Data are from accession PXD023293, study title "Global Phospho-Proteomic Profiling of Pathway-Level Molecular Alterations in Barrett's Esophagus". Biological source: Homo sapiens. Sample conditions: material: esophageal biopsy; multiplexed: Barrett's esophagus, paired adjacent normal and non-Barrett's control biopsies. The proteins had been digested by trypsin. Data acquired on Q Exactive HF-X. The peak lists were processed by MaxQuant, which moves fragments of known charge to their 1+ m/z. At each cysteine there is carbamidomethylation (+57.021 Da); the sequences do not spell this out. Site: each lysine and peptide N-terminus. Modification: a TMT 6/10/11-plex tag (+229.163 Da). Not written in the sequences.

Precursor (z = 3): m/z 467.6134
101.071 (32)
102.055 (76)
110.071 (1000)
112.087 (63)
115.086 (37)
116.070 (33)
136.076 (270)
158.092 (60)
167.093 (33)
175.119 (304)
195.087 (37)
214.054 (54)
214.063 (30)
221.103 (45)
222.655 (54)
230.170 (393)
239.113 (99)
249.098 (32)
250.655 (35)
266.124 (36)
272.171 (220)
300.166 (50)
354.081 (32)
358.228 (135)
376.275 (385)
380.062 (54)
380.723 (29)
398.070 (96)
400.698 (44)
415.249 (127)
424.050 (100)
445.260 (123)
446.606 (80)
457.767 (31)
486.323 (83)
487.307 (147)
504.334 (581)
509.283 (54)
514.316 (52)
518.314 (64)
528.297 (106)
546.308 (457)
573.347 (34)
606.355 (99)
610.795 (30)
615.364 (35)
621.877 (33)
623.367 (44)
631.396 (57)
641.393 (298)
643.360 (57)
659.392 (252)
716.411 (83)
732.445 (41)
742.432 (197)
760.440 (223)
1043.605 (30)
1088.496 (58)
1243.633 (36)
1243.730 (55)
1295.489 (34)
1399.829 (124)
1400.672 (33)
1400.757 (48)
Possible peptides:
1. QSTITHQK - 0.99
Modifications: only the fixed ones
Monoisotopic mass: 1399.8189 Da
Mass error: -0.4 ppm
Explained intensity: 60%
Protein match: Unconventional myosin-X (MYO10, Q9HD67)
Position in protein: 46-53
Species: Homo sapiens
Precursor neutral mass: 1399.818 Da
Residues the ladder does not order: none
Peak annotations:
376.28: y1
504.33: y2
641.39: y3
1043.61: y7
358.23: b1
445.26: b2
546.31: b3
659.39: b4
760.44: b5
486.32: y2-H2O
487.31: y2-NH3
528.30: b3-H2O
518.31: a3
631.40: a4
732.45: a5
221.10: int(TH-H2O)
239.11: int(TH)
266.12: int(HQ)
101.07: imm Q
110.07: imm H
230.17: intact tag